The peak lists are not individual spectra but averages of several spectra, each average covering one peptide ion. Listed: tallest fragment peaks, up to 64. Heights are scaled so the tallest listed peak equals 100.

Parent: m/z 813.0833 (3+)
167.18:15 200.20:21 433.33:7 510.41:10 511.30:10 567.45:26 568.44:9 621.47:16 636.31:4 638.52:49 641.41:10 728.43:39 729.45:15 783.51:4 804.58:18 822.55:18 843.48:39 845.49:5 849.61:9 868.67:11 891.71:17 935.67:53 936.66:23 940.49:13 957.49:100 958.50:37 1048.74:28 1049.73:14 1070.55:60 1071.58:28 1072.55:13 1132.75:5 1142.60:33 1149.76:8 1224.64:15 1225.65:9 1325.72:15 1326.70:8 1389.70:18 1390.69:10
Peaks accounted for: b2 (200.20), b6-NH3 (621.47), b6 (638.52), y6 (728.43), y6 iso1 (729.45), y21-H2O+++ (783.51), b8-H2O (804.58), b8 (822.55), y7 (843.48), b9 (935.67), b9 iso1 (936.66), y8-NH3 (940.49), y8 (957.49), y8 iso1 (958.50), b10 (1048.74), b10 iso1 (1049.73), y9 (1070.55), y9 iso1 (1071.58), b11-NH3 (1132.75), b11 (1149.76), y12 (1389.70), y12 iso1 (1390.69)
Potential peptides: {"AKPELVPSLLTM(+15.99)ALNDAMTYDK": 0.90}
Molecular formula: C107H177N25O35S2 | Monoisotopic mass: 2436.2280 Da | Matched intensity: 73% | Backbone bonds with an ion: 10 of 21 | Residues the ladder does not order: A1-K2, P3-V6, P7-S8, M12-A13, A17-K22

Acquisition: Source species: Zea mays. Fragmentation was done with HCD. The fragment scans are low resolution (about ±0.5 m/z).